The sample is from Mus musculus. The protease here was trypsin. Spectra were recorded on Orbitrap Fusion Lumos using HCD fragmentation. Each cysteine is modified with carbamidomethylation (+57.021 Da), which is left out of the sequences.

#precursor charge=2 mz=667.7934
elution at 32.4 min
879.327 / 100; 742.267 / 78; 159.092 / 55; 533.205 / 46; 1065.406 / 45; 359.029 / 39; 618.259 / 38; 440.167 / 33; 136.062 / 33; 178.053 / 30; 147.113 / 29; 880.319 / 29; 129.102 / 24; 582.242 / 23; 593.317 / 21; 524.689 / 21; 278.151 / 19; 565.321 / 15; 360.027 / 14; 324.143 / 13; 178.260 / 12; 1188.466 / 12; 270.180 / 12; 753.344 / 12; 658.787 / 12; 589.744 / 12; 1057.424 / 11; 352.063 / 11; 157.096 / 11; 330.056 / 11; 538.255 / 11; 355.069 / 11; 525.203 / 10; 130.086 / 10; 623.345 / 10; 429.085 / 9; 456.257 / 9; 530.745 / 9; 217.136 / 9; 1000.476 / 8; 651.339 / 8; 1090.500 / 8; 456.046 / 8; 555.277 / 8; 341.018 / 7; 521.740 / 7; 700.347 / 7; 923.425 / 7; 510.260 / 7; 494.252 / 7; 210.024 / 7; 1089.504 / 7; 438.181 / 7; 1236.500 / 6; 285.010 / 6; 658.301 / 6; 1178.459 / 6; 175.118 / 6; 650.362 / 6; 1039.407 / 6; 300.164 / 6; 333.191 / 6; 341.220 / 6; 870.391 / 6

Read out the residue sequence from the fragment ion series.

Precursor m/z = 667.7934, charge = 2+, neutral mass = 1333.572 Da.

y ladder (C-terminus first), start = water + proton (19.018):
y1 147.113: +128.095 = K
y2 278.151: +131.038 = M
y3 438.181: +160.030 = C(+57.02)
y5 582.242: +144.061 = a gap that could be G + S
y6 742.267: +160.025 = C(+57.02)
y7 879.327: +137.060 = H
y8 1065.406: +186.079 = W
Difference between MH+ and the last y ion: 269.17 = a gap that could be L/I + R

b series, read from the N-terminus, beginning at a proton (1.007):
b ion 157.096: +156.089 = a gap that could be R, or G + V
b ion 270.180: +113.084 = L/I
b ion 456.257: +186.077 = W
b ion 593.317: +137.060 = H
b ion 753.344: +160.027 = C(+57.02)
b ion 1057.424: +304.080 = an open gap
b ion 1188.466: +131.042 = M
(MH+ - H2O) less the final b ion: 128.10 = K

Sequence with mass gaps: [gap 156.089]LWHC[gap 144.061]CMK. L stands for leucine or isoleucine, which have the same mass.

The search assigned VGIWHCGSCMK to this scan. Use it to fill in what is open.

156.089 = VG (calculated 156.090)
144.061 = GS (calculated 144.053)
The whole peptide comes to 1333.573 Da, against 1333.572 measured.

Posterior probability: 0.99
Peak identities: 147.113 is y1 +K, 278.151 is y2 +M, 438.181 is y3 +C, 582.242 is y5 +GS, 742.267 is y6 +C, 879.327 is y7 +H, 440.167 is y7^2+, 1065.406 is y8 +W, 533.205 is y8^2+, 589.744 is y9^2+ +I, 618.259 is y10^2+ +G, 157.096 is b2 +VG, 270.180 is b3 +I, 456.257 is b4 +W, 593.317 is b5 +H, 753.344 is b6 +C, 1057.424 is b9 +GSC, 1188.466 is b10 +M, 130.086 is y1-NH3, 524.689 is y8-NH3^2+, 1039.407 is b9-H2O, 129.102 is a2, 565.321 is a5, 658.787 is precursor-H2O^2+, 324.143 is internal WH, 494.252 is internal GIWH, 159.092 is imm W